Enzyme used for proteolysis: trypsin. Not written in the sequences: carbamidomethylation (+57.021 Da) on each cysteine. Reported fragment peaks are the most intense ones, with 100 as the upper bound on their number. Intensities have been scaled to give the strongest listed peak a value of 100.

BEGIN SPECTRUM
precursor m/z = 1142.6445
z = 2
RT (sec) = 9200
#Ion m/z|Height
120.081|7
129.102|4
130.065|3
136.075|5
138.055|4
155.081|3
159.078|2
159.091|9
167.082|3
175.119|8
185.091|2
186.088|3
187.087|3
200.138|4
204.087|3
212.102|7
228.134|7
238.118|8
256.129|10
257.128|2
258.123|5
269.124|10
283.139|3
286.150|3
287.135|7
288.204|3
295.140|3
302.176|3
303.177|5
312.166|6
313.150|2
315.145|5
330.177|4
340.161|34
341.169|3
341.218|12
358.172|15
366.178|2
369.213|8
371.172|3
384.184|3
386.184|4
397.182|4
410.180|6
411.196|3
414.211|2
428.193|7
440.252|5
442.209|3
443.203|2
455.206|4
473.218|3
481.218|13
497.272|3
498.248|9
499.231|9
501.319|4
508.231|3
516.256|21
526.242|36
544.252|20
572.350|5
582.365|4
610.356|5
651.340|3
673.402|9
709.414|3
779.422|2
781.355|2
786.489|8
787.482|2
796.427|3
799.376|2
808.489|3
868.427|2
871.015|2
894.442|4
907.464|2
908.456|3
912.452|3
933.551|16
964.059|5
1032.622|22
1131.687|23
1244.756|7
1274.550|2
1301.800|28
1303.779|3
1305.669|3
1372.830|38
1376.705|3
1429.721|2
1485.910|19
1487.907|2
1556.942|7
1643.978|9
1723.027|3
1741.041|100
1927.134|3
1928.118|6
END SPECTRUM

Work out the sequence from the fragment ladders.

The precursor m/z of 1142.6445 at charge 2+ translates to a neutral mass of 2283.274 Da.

The y series goes from the C-terminus, and its starting value is water plus a proton (19.018):
y1 175.119: +156.101 = R
y2 288.204: +113.085 = L/I
y4 501.319: +213.115 = perhaps G + R, or N + V (order unknown)
y5 572.350: +71.031 = A
y6 673.402: +101.052 = T
y7 786.489: +113.087 = L/I
y8 933.551: +147.062 = F
y9 1032.622: +99.071 = V
y10 1131.687: +99.065 = V
y11 1244.756: +113.069 = L/I
y? 1372.830: +128.074 = perhaps Q, or A + G (order unknown)
y? 1485.910: +113.080 = L/I
y? 1556.942: +71.032 = A
y? 1643.978: +87.036 = S
y? 1741.041: +97.063 = P
y? 1927.134: +186.093 = W
The whole peptide (MH+) lies 357.15 above the last y ion, matching a stretch of undetermined residues

The b ions, taken from the N-terminus, build up from a proton (1.007):
b? 186.088: +185.081 = perhaps A + N, or G + Q (order unknown)
b? 287.135: +101.047 = T
b? 358.172: +71.037 = A
b? 544.252: +186.080 = W
b? 799.376: +255.124 = a stretch of undetermined residues
b? 912.452: +113.076 = L/I

From these steps alone: [gap 185.081]TAWPSAL[gap 128.074]LVVFLTA[gap 213.115]LR. Each L may be isoleucine.

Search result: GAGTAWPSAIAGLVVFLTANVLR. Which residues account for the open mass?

185.081 Da is GAG, whose residues add up to 185.080.
128.074 Da is AG, whose residues add up to 128.059.
213.115 Da is NV, whose residues add up to 213.111.
Calculated mass 2283.274 Da; observed 2283.274 Da.

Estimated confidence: 99%
Peak labels: 120.08 is immonium F | 159.08 is GT internal | 159.09 is immonium W | 167.08 is PS-H2O internal | 175.12 is y1 | 185.09 is PS internal | 186.09 is b3 | 238.12 is PSA-H2O internal | 256.13 is PSA internal | 258.12 is AW internal | 269.12 is b4-H2O | 287.14 is b4 | 288.20 is y2 | 330.18 is a5 | 340.16 is b5-H2O | 341.22 is AGLV internal | 358.17 is b5 | 369.21 is PSAI internal | 371.17 is WPS internal | 440.25 is PSAIA internal | 442.21 is AWPS internal | 497.27 is PSAIAG internal | 501.32 is y4 | 516.26 is a6 | 526.24 is b6-H2O | 544.25 is b6 | 572.35 is y5 | 673.40 is y6 | 781.36 is b9-H2O | 786.49 is y7 | 799.38 is b9 | 871.02 is y17(2+) | 894.44 is b10-H2O | 912.45 is b10 | 933.55 is y8 | 964.06 is y18(2+) | 1032.62 is y9 | 1131.69 is y10 | 1244.76 is y11 | 1301.80 is y12 | 1372.83 is y13 | 1485.91 is y14 | 1556.94 is y15 | 1643.98 is y16 | 1723.03 is y17-H2O | 1741.04 is y17 | 1927.13 is y18